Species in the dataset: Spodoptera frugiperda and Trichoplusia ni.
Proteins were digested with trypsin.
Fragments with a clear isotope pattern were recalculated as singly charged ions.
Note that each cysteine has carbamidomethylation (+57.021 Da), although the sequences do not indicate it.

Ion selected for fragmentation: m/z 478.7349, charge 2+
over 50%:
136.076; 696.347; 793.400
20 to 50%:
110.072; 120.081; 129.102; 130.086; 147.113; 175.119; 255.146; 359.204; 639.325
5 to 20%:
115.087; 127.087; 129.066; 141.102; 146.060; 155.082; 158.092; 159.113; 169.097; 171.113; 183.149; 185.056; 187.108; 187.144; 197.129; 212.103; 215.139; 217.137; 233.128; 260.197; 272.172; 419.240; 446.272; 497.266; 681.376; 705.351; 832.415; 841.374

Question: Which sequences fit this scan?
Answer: YPGGYFPR (0.99)

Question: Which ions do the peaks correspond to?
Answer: {"120.081": "Imm-F", "127.087": "int. PG-CO", "136.076": "Imm-Y", "155.082": "int. PG", "158.092": "y1-NH3", "175.119": "y1", "212.103": "int. PGG", "233.128": "a2", "255.146": "y2-NH3", "272.172": "y2", "419.240": "y3", "639.325": "y5", "696.347": "y6", "793.400": "y7"}

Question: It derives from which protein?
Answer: Membrane-bound transcription factor site-1 protease (LOC118262343, A0A9R0CU62, Spodoptera frugiperda), residues 621 to 628; the same sequence is also encoded elsewhere (other genes: 2).

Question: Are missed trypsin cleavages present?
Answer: There are none.

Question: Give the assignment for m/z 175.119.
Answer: The ion y1 accounts for m/z 175.119: the last residue (R), charge 1+.